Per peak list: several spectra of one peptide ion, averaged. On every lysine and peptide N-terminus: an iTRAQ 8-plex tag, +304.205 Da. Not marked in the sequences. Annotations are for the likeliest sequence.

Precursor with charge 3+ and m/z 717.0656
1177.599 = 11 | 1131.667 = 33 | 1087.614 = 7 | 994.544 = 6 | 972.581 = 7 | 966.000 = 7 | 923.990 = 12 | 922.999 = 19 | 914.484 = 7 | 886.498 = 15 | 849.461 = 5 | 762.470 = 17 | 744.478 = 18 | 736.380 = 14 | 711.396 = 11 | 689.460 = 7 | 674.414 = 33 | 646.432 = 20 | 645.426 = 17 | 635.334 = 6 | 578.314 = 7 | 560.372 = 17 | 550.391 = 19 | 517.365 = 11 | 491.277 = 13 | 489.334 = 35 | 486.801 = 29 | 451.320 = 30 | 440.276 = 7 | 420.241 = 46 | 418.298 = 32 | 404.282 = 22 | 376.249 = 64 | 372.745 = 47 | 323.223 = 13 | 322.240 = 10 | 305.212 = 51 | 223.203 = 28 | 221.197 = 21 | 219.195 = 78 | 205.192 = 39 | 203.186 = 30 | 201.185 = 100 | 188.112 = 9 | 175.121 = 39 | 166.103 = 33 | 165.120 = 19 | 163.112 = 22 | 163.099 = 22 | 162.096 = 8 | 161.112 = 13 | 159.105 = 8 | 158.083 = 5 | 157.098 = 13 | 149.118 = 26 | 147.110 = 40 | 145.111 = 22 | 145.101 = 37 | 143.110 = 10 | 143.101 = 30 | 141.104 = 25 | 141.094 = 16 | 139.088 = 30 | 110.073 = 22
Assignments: 175.121 y1+ +R; 744.478 y3+ +HK; 372.745 y3++; 972.581 y5+ +ID; 486.801 y5++; 1087.614 y6+ +D; 420.241 b1+ +D; 491.277 b2+ +A; 578.314 b3+ +S; 635.334 b4+ +G; 736.380 b5+ +T; 849.461 b6+ +I; 1177.599 b9+ +NVD; 711.396 parent-NH3+++; 110.073 H immonium; 305.212 tag ion
Ranked matches:
  DASGTINVDIDHKR - high
Elemental formula: C77[13C]14H153N27[15N]2O30 | Calculated monoisotopic mass: 2148.1749 Da | From protein: Protein YgiW (ygiW, P0ADU5) | Position in protein: 80-93 | Taxon: Escherichia coli | Order not fixed by the main ion series: N7-V8, I10-D11, H12-K13

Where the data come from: The sample comes from Escherichia coli. Fragmentation by HCD.